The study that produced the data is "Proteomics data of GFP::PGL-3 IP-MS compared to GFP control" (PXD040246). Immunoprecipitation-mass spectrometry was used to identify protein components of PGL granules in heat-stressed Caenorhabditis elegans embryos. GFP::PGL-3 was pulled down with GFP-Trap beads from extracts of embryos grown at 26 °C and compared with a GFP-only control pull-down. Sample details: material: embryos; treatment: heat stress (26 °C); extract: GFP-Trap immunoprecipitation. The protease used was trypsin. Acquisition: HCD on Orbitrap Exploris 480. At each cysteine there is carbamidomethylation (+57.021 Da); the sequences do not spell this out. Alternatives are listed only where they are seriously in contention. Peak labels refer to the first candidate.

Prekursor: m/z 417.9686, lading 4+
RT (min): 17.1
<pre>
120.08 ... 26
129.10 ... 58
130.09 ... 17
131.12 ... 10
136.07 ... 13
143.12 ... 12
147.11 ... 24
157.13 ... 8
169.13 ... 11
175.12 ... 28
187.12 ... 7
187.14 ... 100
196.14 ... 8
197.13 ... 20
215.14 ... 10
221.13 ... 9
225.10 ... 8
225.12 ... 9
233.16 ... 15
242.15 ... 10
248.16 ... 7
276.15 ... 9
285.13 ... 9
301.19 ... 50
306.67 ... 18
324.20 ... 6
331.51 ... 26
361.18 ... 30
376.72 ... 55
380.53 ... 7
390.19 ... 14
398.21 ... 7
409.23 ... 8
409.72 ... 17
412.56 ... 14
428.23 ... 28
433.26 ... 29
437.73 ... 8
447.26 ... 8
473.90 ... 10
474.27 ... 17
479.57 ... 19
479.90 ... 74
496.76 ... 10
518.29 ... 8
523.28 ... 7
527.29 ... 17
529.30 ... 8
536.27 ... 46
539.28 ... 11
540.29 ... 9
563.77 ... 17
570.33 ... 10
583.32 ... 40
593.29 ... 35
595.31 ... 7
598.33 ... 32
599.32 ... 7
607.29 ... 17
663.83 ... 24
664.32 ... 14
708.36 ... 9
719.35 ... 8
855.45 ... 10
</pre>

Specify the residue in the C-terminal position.
Lysine, symbol K.

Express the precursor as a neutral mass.
The m/z less the proton mass (1.00728), all multiplied by 4, is 1667.845 Da.

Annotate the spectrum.
a2+ 187.14
y1-H2O+ 129.10
y11++ 663.83
y1+ 147.11
b2-H2O+ 197.13
y1-NH3+ 130.09
y10++ 607.29
y9++ 563.77
y3+ 390.19
b2+ 215.14
y2+ 276.15
y4+ 518.29
y12-NH3++ 719.35
y7++ 437.73
y13+++ 523.28

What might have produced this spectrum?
{"TLQLSHDENLKNEK": "99%"}